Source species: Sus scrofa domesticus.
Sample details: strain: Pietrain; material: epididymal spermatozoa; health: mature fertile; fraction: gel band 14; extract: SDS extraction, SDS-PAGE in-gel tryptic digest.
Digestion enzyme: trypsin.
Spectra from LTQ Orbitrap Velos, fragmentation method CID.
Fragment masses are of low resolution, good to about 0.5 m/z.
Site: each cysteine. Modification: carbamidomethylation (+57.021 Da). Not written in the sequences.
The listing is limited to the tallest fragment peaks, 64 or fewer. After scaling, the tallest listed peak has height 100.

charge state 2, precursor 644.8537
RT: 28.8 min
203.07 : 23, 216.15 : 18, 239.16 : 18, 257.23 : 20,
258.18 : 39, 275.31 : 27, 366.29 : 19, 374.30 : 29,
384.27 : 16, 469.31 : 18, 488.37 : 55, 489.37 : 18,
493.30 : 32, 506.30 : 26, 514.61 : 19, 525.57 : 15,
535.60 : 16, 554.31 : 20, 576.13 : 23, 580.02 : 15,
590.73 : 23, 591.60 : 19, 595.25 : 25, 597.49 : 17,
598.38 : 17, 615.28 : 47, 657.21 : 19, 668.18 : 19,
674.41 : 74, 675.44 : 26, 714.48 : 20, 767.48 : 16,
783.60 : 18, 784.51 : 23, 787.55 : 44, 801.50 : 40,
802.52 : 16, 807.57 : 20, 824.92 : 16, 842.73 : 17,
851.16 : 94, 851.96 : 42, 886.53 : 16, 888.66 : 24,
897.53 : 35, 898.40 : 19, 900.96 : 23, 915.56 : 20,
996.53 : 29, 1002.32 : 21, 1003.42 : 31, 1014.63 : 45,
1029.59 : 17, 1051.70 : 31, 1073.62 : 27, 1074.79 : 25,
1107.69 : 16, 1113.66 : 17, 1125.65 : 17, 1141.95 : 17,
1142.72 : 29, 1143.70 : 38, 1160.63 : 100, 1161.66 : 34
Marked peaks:
- y(2), 275.31
- y(3), 374.30
- y(4), 488.37
- y(5), 674.41
- y(6), 787.55
- y(7), 888.66
- y(9), 1073.62
- y(10), 1160.63
- b(2), 216.15
- b(6), 615.28
- b(7), 801.50
- b(8), 915.56
- b(9), 1014.63
- b(10), 1142.72
- y(2)-H2O, 257.23
- y(2)-NH3, 258.18
- y(10)-NH3, 1143.70
- b(4)-NH3, 384.27
- b(6)-H2O, 597.49
- b(6)-NH3, 598.38
- b(7)-NH3, 784.51
- b(8)-H2O, 897.53
- b(9)-H2O, 996.53
- b(10)-NH3, 1125.65
- y(4) M+1, 489.37
- y(5) M+1, 675.44
- b(7) M+1, 802.52
- b(8)-H2O M+1, 898.40
- y(10) M+1, 1161.66
Leading candidate: KSANTLWNVQK
Confidence: confident
Modifications: none | Chemical formula: C57H93N17O17 | Precursor mass error: -0.5 ppm | Bonds covered: 9 of 10 | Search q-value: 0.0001 | Protein match: L-lactate dehydrogenase C chain (LDHC, Q9TSX5) | Residues: 318-328 | Taxon: Sus scrofa | Precursor neutral mass: 1287.693 Da